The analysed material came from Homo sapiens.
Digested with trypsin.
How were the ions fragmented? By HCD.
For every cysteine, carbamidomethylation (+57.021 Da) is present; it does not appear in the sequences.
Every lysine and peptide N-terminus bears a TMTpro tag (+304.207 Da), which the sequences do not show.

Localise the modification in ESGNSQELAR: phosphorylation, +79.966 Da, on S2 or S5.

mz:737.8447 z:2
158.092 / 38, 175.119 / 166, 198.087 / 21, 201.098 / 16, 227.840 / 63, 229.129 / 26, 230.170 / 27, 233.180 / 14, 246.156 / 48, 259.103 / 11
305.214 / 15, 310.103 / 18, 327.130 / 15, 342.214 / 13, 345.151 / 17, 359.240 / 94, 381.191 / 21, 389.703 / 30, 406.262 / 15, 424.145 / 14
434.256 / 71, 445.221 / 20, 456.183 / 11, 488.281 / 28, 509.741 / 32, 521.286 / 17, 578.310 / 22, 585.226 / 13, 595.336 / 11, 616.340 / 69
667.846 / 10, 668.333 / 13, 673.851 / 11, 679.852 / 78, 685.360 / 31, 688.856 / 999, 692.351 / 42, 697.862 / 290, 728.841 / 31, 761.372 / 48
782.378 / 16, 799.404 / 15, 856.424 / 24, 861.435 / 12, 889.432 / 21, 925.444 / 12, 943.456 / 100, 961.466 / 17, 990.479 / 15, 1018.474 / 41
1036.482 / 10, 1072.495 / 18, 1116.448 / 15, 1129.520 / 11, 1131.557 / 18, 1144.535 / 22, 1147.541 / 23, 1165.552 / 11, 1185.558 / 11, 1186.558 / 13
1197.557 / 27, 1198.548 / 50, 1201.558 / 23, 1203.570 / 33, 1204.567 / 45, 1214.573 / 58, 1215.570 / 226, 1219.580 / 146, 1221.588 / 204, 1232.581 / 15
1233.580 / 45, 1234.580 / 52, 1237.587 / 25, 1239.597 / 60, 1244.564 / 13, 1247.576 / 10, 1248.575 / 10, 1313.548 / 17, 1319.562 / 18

The assignment to S5 agrees with b2 at 521.286, b3 at 578.310 and b4 at 692.351, while the assignment to S2 does not. It is on S5, making the peptide ESGNS(+79.97)QELAR.

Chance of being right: 0.99
Marked peaks:
mz,ion
158.09,y1-NH3
175.12,y1
229.13,y2-NH3
246.16,y2
259.10,internal-SGN
305.21,intact tag
342.21,y3-NH3
359.24,y3
406.26,a1
434.26,b1
488.28,y4
521.29,b2
578.31,b3
616.34,y5
685.36,y6-H3PO4
688.86,parent-H3PO4(2+)
692.35,b4
728.84,parent-H2O(2+)
761.37,b5-H3PO4
799.40,y7-H3PO4
856.42,y8-H3PO4
889.43,b6-H3PO4
943.46,y9-H3PO4
1018.47,b7-H3PO4
1116.45,b7
1131.56,b8-H3PO4